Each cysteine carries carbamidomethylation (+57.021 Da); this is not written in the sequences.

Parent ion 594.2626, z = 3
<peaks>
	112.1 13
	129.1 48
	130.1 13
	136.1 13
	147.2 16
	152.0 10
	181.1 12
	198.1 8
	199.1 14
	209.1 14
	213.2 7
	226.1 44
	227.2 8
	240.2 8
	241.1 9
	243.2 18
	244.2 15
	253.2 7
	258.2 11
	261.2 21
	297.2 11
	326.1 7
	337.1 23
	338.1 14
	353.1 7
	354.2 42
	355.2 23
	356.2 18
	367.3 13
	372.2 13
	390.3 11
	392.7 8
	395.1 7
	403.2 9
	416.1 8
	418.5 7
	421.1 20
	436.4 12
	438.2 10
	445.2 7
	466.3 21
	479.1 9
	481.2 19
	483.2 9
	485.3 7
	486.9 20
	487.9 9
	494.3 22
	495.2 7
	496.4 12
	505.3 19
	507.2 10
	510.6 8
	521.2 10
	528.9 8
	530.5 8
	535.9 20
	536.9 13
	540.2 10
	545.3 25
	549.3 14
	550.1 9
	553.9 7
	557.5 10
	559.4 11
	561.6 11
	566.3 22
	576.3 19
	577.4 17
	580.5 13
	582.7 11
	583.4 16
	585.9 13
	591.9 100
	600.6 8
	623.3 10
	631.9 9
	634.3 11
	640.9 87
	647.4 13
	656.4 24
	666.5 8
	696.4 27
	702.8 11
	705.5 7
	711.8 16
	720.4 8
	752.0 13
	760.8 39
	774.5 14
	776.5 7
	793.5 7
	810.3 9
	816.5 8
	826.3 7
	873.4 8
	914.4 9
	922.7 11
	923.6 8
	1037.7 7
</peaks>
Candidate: ENQEPLRS[Phospho]LEDENK
How sure: 0.99
Other candidates: none found
Formula: C69H114N21O32P
Monoisotopic mass: 1779.7676 Da
Error: -0.9 ppm
Cleavages seen: 10 of 13
Protein's organism: Homo sapiens
Residues whose order the peaks leave open: N2-Q3, P5-L6, S8-L9
Fragment assignments:
| m/z | ion |
|---|---|
| 591.9 | y10-H3PO4++ or y9++ |
| 640.9 | y10++ |
| 129.1 | y1-H2O |
| 226.1 | b2-H2O |
| 354.2 | b3-H2O |
| 760.8 | b12++ |
| 696.4 | b11++ or y11-H2O++ |
| 261.2 | y2 |
| 535.9 | y8++ |
| 505.3 | y4 |
| 243.2 | y2-H2O |
| 147.2 | y1 |
| 372.2 | b3 |
| 647.4 | b11-H3PO4++ |
| 390.3 | y3 |
| 634.3 | y5 |
| 483.2 | b4-H2O |
| 914.4 | y7 |
| 816.5 | y7-H3PO4 |
| 826.3 | y13++ |
| 705.5 | y11++ |
| 253.2 | y4++ |

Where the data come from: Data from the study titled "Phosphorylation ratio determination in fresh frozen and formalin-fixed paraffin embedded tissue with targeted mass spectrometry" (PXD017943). Sampled organism(s): Homo sapiens. The sample: material: fresh frozen brain tissue; clinical group: glioblastoma multiforme. Which instrument? Orbitrap Fusion Lumos. Fragment masses are of low resolution, good to about 0.5 m/z.